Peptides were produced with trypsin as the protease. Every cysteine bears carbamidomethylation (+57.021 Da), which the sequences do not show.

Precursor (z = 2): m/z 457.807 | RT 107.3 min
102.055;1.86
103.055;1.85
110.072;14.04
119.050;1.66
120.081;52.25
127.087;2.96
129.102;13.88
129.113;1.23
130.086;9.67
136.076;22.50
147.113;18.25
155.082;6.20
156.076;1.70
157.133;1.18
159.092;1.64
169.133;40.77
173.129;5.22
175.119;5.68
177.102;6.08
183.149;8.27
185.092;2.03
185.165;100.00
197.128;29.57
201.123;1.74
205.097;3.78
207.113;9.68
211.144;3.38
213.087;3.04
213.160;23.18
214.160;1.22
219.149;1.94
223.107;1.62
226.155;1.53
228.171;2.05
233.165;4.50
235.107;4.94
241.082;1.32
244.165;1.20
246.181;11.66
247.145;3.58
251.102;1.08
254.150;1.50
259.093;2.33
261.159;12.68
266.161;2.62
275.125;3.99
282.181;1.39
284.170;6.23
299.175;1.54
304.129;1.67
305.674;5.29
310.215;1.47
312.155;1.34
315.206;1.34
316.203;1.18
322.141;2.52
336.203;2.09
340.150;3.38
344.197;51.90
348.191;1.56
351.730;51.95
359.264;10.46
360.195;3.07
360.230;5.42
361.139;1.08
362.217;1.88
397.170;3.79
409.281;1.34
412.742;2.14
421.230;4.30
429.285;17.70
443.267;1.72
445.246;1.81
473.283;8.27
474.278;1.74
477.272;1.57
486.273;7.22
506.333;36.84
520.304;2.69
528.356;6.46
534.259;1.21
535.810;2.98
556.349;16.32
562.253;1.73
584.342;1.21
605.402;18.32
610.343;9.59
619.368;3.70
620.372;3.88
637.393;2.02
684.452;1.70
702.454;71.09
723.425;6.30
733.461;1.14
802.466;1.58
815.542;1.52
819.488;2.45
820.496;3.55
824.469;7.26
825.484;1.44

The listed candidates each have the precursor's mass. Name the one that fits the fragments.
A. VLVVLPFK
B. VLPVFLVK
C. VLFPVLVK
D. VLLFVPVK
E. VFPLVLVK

Result: B, VLPVFLVK.

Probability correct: 99%
Peak labels:
120.081,F immonium
129.102,y1-H2O+
130.086,y1-NH3+
147.113,y1+
169.133,int. PV-CO
183.149,int. LP-CO
185.165,a2+
197.128,int. PV
211.144,int. LP
213.160,b2+
219.149,int. VF-CO
228.171,y2-H2O+
233.165,int. FL-CO
246.181,y2+
247.145,int. VF
261.159,int. FL
310.215,b3+
344.197,int. PVF
351.730,y6++
359.264,y3+
360.230,int. VFL
409.281,b4+
506.333,y4+
528.356,a5+
556.349,b5+
605.402,y5+
702.454,y6+
815.542,y7+